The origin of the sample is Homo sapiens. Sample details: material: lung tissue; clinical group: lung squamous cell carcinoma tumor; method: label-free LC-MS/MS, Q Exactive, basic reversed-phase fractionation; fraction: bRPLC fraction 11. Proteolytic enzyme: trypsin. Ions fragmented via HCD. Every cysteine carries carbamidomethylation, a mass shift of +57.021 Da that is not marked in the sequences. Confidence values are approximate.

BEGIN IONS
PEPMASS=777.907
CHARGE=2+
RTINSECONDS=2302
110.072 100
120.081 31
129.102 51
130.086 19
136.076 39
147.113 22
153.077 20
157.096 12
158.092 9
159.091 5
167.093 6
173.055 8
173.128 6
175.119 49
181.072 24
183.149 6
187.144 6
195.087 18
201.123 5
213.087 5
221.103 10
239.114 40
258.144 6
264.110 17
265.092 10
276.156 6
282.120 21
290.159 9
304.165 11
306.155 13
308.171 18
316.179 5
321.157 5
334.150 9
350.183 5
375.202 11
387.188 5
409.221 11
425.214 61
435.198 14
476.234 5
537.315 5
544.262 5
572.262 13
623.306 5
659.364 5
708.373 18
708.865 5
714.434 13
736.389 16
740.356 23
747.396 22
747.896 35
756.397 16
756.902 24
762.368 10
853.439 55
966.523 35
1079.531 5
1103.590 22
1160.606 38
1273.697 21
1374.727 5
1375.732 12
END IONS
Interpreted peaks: 175.119 -> y_1 +R | 425.214 -> y_3 +SY | 740.356 -> y_6 +SLD | 853.439 -> y_7 +L | 966.523 -> y_8 +L | 1103.590 -> y_9 +H | 1160.606 -> y_10 +G | 1273.697 -> y_11 +L | 1374.727 -> y_12 +T | 181.072 -> b_1 +[+43.0058]-H | 282.120 -> b_2 +T | 158.092 -> y_1-17 | 321.157 -> y_2-17 | 264.110 -> b_2-18 | 153.077 -> a_1 | 167.093 -> internal GH-28 | 173.128 -> internal LS-28 | 195.087 -> internal GH | 201.123 -> internal LS | 308.171 -> internal LGH | 409.221 -> internal TLGH | 110.072 -> imm H | 136.076 -> imm Y
First choice: [+43.0058]-HTLGHLLSLDSYR
Confidence in the match: very strong, 99%
Not ruled out: none
Formula: C68H107N21O21
Backbone bonds with an ion: 9 of 12
Source protein: Procollagen-lysine,2-oxoglutarate 5-dioxygenase 1 (PLOD1, Q02809)
Position in protein: 500-512
Species: Homo sapiens